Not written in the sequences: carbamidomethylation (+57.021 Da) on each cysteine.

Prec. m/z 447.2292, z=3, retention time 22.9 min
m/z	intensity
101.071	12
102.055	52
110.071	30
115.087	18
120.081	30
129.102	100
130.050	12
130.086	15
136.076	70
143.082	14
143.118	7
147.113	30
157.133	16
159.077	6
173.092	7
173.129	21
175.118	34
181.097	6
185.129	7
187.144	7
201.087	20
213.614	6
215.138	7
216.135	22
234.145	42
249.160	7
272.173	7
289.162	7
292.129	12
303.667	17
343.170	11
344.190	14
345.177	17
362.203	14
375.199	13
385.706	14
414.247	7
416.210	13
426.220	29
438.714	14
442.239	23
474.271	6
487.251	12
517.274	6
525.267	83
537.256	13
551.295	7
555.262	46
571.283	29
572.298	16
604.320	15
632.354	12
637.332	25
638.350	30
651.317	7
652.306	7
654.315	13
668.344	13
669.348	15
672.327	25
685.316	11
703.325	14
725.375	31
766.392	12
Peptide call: RGEVETIEHNR (99%)
Monoisotopic mass: 1338.6640 Da | Precursor mass error: +1.3 ppm | Share of listed intensity explained: 28% | Order not shown by the fragments: R1-E3
Peak assignments:
imm E: 102.055
y(4): 555.262
y(1): 175.118
imm H: 110.071
b(5): 571.283
y(3): 426.220
b(6): 672.327
b(4): 442.239
b(6)-H2O: 654.315
y(5): 668.344
y(4)-H2O: 537.256
b(3): 343.170
y(5)-NH3: 651.317
a(4): 414.247
y(2): 289.162
y(3)^2: 213.614
Likely also present: SKAEAESLYQSK (3+, m/z 447.56): y(1) 147.113, b(2) 216.135, y(2) 234.145, y(3) 362.203, b(4) 416.210, b(5) 487.251, y(4) 525.267, y(5) 638.350, b(7) 703.325

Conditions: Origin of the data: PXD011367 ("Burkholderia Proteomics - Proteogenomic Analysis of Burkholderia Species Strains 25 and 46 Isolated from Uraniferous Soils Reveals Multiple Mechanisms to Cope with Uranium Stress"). Source species: Burkholderia sp. H5.7(2011). The sample: strain: SRS-46; genome: SAMN08567954; material: cells; treatment: uranyl nitrate; dose: 1000 µM uranium; time: 1 day; medium: 4 M medium with 0.04% yeast extract. The proteins had been digested by trypsin. MS instrument: Q Exactive.